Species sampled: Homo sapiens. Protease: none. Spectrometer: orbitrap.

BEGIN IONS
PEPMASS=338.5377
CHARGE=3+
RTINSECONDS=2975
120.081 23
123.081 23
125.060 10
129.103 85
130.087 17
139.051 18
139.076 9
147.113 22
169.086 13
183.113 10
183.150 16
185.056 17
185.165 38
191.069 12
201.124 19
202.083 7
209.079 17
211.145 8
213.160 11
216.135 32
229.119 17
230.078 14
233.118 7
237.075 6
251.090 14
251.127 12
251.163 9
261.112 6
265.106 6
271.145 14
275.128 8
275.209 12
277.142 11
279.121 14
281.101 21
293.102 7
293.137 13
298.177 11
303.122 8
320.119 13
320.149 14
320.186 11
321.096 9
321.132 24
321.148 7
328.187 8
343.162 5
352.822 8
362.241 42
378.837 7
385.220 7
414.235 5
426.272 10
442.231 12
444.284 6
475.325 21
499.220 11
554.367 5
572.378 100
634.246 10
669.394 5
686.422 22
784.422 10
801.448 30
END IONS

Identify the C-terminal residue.
Lysine, written K.

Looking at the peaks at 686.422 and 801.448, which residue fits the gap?
A difference of 115.026 is observed; it matches aspartate (D), residue mass 115.027.

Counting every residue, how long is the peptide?
A total of 9 residues.

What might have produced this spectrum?
1. VLDNPLSKK - 99%

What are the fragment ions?
572.378,y5
129.103,y1-H2O
362.241,y3
185.165,a2
801.448,y7
147.113,y1
686.422,y6
475.325,y4
130.087,y1-NH3
275.209,y2
442.231,b4
213.160,b2
298.177,PLS internal
426.272,PLSK internal
784.422,y7-NH3
328.187,b3
669.394,y6-NH3
554.367,y5-H2O
343.162,LDN internal
414.235,a4

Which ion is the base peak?
You are looking at y5 at m/z 572.378, which corresponds to the last 5 residues (PLSKK), charge 1+.

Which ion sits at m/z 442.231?
The ion b4 gives the peak at m/z 442.231; it corresponds to the first 4 residues (VLDN), charge 1+.

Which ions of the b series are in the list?
b2, b3 and b4.